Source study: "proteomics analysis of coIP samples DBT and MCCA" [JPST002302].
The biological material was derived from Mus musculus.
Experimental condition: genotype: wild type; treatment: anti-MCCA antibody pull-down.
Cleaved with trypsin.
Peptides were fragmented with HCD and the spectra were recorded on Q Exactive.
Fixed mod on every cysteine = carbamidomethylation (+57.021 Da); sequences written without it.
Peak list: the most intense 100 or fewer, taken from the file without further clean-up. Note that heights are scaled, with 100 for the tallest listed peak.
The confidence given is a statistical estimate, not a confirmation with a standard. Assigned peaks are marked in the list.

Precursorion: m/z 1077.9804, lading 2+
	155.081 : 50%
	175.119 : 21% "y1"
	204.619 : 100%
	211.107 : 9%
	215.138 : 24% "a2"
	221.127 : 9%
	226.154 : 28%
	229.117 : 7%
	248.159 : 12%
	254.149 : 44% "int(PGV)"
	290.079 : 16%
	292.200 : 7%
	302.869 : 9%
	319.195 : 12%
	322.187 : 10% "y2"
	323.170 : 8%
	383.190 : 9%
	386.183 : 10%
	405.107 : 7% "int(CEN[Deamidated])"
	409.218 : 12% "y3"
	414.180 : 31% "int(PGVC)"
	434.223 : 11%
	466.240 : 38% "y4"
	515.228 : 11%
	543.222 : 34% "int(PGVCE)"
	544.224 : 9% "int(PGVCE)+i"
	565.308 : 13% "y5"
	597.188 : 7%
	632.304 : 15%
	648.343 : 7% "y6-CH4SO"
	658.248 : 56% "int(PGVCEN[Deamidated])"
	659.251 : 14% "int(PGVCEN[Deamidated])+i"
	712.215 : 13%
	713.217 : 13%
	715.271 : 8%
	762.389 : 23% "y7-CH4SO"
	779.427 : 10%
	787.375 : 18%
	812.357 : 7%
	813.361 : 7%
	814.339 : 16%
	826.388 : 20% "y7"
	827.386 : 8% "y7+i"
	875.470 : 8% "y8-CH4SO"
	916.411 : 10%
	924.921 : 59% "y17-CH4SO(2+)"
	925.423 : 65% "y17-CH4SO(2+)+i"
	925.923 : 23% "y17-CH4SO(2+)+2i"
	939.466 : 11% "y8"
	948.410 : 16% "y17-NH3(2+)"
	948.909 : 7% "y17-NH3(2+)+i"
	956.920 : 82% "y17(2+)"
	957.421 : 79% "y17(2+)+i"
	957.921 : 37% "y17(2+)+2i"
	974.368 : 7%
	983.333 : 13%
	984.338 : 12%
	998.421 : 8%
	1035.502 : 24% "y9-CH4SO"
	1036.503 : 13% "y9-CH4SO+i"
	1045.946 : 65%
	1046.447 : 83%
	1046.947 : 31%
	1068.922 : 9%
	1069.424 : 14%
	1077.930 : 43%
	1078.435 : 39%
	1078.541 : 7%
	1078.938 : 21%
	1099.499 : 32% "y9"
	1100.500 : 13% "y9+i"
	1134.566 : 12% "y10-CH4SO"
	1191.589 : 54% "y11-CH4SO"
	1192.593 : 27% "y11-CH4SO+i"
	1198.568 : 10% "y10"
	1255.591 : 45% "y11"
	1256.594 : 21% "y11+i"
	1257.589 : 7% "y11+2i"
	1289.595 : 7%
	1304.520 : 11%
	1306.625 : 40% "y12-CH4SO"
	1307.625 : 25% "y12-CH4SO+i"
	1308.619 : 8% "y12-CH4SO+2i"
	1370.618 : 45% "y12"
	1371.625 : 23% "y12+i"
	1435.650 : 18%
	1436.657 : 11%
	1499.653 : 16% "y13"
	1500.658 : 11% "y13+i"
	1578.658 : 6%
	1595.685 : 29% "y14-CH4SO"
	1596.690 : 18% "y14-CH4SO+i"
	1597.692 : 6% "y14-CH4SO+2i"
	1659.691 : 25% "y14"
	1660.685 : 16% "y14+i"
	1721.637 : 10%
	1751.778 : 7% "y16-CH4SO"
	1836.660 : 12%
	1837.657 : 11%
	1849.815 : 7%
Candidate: EIPGVCEN[Deamidated]GVCINM[Oxidation]VGSFR - 0.99
Modifications: deamidation on N8 and oxidation on M14 | Chemical formula: C89H143N25O31S3 | Error: -3.8 ppm | Explained intensity: 59% | Bond coverage: 14 of 18 | Source protein: Fibrillin-1 (Fbn1, Q61554) | Protein positions: 1774-1792 | Species: Mus musculus | Residues whose order the peaks leave open: E1-I2, P3-V5, N13-M14